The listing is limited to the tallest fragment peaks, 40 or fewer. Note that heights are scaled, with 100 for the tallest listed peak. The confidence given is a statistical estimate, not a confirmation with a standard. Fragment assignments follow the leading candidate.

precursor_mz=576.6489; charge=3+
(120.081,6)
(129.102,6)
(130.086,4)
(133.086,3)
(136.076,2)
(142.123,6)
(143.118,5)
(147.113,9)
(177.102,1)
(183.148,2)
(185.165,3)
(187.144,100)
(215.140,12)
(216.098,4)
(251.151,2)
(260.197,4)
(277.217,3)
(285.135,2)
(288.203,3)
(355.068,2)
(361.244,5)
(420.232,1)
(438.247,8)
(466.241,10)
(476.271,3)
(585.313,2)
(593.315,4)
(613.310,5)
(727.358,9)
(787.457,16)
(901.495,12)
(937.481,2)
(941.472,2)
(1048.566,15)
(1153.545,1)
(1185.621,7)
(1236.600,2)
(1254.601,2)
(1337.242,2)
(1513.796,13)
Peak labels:
- y1 +K, 147.113
- y2 +L, 260.197
- y3 +T, 361.244
- y4 +D, 476.271
- y7 +PLT, 787.457
- y8 +N, 901.495
- y9 +F, 1048.566
- y10 +H, 1185.621
- y10++, 593.315
- y14, 1513.796
- b2 +TI, 215.140
- b9, 941.472
- y1-H2O, 129.102
- y1-NH3, 130.086
- a2, 187.144
- AGS internal, 216.098
- LH internal, 251.151
- HF internal, 285.135
- immonium F, 120.081
Proposed peptide: TIAGSLHFNPLTDTLK
Estimated confidence: 99%
Molecular formula: C78H126N20O24 | Calculated mass: 1726.9254 Da | Explained intensity: 76% | Bonds covered: 9 of 15 | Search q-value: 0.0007 | Measured neutral mass: 1726.925 Da | Specificity: one end was not made by the enzyme | Order taken from the database: T1-I2, A3-L6, P10-T12

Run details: Sampled organism(s): Verticillium dahliae JR2. Sample details: strain: JR2; material: mycelium; medium: potato dextrose medium; time: 72 h growth; extract: GFP-Trap affinity pull-down. Protease: trypsin. The mass spectrometer used for acquisition was Q Exactive HF. The software merged each recognised isotope cluster into one peak at charge 1.